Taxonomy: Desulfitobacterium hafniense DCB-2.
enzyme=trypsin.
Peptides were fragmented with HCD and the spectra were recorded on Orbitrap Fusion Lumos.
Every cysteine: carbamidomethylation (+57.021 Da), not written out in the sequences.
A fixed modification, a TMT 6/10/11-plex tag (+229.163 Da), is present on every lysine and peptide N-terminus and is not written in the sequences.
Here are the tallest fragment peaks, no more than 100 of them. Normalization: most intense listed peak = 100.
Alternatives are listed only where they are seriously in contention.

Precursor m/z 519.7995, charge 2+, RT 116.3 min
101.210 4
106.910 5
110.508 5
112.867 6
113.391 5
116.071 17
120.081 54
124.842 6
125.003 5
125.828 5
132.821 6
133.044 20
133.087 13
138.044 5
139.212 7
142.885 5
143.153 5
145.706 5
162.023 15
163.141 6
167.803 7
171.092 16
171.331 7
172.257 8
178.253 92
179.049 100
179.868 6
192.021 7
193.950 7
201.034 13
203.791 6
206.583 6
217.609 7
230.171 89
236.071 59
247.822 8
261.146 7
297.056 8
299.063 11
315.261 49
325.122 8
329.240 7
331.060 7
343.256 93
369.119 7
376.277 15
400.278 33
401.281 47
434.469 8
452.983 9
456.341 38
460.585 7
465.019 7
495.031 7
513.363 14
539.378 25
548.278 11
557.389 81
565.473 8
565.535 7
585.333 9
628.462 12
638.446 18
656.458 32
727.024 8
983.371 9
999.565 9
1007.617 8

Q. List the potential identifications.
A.
- LITVFGC	high, 99%

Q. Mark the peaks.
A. immonium F (120.081), immonium C(cam) (133.044), y1+ (179.049), whole tag (230.171), y2+ (236.071), a1+ (315.261), b1+ (343.256), b2+ (456.341), b3-H2O+ (539.378), b3+ (557.389), a4+ (628.462), b4-H2O+ (638.446), b4+ (656.458)